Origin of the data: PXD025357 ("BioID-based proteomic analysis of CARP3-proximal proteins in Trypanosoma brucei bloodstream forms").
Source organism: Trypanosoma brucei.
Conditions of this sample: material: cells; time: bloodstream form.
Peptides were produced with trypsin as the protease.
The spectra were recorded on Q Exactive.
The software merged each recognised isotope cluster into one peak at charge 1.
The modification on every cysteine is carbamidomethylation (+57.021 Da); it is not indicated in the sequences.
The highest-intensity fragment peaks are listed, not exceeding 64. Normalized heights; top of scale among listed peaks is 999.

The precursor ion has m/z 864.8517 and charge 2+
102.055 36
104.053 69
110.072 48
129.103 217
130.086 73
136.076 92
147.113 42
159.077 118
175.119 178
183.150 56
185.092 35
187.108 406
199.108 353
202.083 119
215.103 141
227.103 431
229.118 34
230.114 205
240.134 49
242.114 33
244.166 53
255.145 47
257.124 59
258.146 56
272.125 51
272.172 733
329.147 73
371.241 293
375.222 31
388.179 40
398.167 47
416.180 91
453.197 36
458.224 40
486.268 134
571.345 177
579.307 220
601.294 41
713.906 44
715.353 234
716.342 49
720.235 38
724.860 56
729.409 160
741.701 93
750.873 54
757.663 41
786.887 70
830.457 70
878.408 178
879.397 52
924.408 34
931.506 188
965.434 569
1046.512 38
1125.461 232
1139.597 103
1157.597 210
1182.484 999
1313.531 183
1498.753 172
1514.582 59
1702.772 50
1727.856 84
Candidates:
1) DVGGSMGCSYNDDVPR (firm)
PTMs: only the fixed ones
Precursor mass error: +0.5 ppm
Source protein: Uncharacterized protein (Tb10.61.1480, Q388A5)
Explained peaks:
102.055 36 n/a
104.053 69 imm. M
110.072 48 n/a
129.103 217 n/a
130.086 73 n/a
136.076 92 imm. Y
147.113 42 n/a
159.077 118 n/a
175.119 178 y1
183.150 56 n/a
185.092 35 n/a
187.108 406 a2
199.108 353 n/a
202.083 119 int(GGS)
215.103 141 b2
227.103 431 n/a
229.118 34 n/a
230.114 205 n/a
240.134 49 n/a
242.114 33 n/a
244.166 53 n/a
255.145 47 y2-17
257.124 59 n/a
258.146 56 n/a
272.125 51 b3
272.172 733 y2
329.147 73 b4
371.241 293 y3
375.222 31 n/a
388.179 40 n/a
398.167 47 b5-18
416.180 91 b5
453.197 36 n/a
458.224 40 n/a
486.268 134 y4
571.345 177 n/a
579.307 220 n/a
601.294 41 y5
713.906 44 n/a
715.353 234 n/a
716.342 49 n/a
720.235 38 n/a
724.860 56 n/a
729.409 160 n/a
741.701 93 n/a
750.873 54 n/a
757.663 41 n/a
786.887 70 n/a
830.457 70 n/a
878.408 178 y7
879.397 52 n/a
924.408 34 n/a
931.506 188 n/a
965.434 569 y8
1046.512 38 n/a
1125.461 232 y9
1139.597 103 n/a
1157.597 210 n/a
1182.484 999 y10
1313.531 183 y11
1498.753 172 n/a
1514.582 59 y14
1702.772 50 n/a
1727.856 84 n/a